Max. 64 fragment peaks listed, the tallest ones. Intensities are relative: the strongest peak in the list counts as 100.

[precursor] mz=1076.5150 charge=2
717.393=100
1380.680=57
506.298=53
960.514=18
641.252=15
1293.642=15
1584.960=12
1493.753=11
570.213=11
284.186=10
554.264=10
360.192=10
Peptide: AEGGTGDAISGFEGSVPNPYVK
How sure: highly likely, 90%
Alternatives: none
Chemical formula: C94H142N24O34; From protein: 6-phospho-beta-glucosidase BglA (bglA, Q46829); Position in protein: 324-345; Organism: Escherichia coli
Assignments: 717.39 -> y6, 1380.68 -> y13, 506.30 -> y4, 960.51 -> y9, 641.25 -> b8-H2O, 1293.64 -> y12, 1493.75 -> y14, 570.21 -> b7-H2O, 360.19 -> int. PYV

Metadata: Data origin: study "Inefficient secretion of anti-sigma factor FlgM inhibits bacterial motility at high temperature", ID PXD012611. This sample is of Escherichia coli origin. Recorded for this sample: run type: fraction series; material: cells; pool: peptides of all growth temperatures (37°C and 42°C); extract: high pH reversed-phase peptide fraction. Peptides were produced with trypsin as the protease. Data acquired on Q Exactive.